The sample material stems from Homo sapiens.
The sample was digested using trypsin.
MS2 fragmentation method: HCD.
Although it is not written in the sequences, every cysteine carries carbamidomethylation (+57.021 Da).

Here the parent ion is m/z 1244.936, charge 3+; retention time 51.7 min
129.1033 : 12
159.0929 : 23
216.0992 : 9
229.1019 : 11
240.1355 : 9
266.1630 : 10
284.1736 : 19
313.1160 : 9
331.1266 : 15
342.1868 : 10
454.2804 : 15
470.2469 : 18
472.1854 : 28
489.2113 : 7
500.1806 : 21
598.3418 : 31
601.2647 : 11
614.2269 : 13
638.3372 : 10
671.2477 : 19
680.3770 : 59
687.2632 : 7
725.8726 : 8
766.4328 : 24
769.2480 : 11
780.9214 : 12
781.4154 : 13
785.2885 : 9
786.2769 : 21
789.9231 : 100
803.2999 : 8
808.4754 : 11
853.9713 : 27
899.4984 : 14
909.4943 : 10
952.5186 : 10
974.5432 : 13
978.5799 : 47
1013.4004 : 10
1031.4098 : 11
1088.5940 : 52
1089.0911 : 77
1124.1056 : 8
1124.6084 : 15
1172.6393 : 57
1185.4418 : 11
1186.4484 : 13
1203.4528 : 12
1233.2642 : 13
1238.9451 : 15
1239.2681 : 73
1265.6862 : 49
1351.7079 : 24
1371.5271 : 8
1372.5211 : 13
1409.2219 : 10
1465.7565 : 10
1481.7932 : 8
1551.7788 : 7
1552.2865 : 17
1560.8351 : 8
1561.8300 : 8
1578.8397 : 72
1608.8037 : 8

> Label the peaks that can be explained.
y2 284.1736 | y4 454.2804 | y6 680.3770 | y7 808.4754 | y9 978.5799 | y13 1481.7932 | y14 1578.8397 | y14^2+ 789.9231 | y15^2+ 853.9713 | y17^2+ 974.5432 | y19^2+ 1088.5940 | y20^2+ 1124.1056 | y21^2+ 1172.6393 | y22^2+ 1265.6862 | y24^2+ 1351.7079 | y25^2+ 1409.2219 | y26^2+ 1465.7565 | y28^2+ 1551.7788 | y29^2+ 1608.8037 | b2 216.0992 | b3 331.1266 | b7 803.2999 | b9 1031.4098 | b11 1203.4528 | y1-18 129.1033 | y2-18 266.1630 | y14-18 1560.8351 | y14-18^2+ 780.9214 | y14-17^2+ 781.4154 | y16-17^2+ 909.4943 | b3-18 313.1160 | b4-17 500.1806 | b5-17 614.2269 | b6-17 671.2477 | b7-18 785.2885 | b7-17 786.2769 | b9-18 1013.4004 | b11-18 1185.4418 | b11-17 1186.4484 | b12-18 1371.5271 | b12-17 1372.5211 | precursor-18^3+ 1238.9451 | precursor-17^3+ 1239.2681 | internal PM 229.1019 | internal PML 342.1868 | internal PMLQ 470.2469 | internal PMLQK 598.3418 | internal PPYQD 601.2647 | internal PAPMLQ 638.3372 | Imm-W 159.0929 | y19^2+ M+1 1089.0911 | y20^2+ M+1 1124.6084 | y28^2+ M+1 1552.2865 | y14-18 M+1 1561.8300

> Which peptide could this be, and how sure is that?
QSDWNGDLDGDWPAPMLQKPPYQDGLKPEGIHK
Confidence in the match: 99%

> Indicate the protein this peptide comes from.
Calreticulin-3 (CALR3, Q96L12), residues 240 to 272.

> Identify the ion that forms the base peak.
At m/z 789.9231 the ion is y14^2+, which denotes the last 14 residues (PPYQDGLKPEGIHK), charge 2+.

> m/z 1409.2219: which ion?
The ion y25^2+ accounts for m/z 1409.2219: the last 25 residues (DGDWPAPMLQKPPYQDGLKPEGIHK), charge 2+.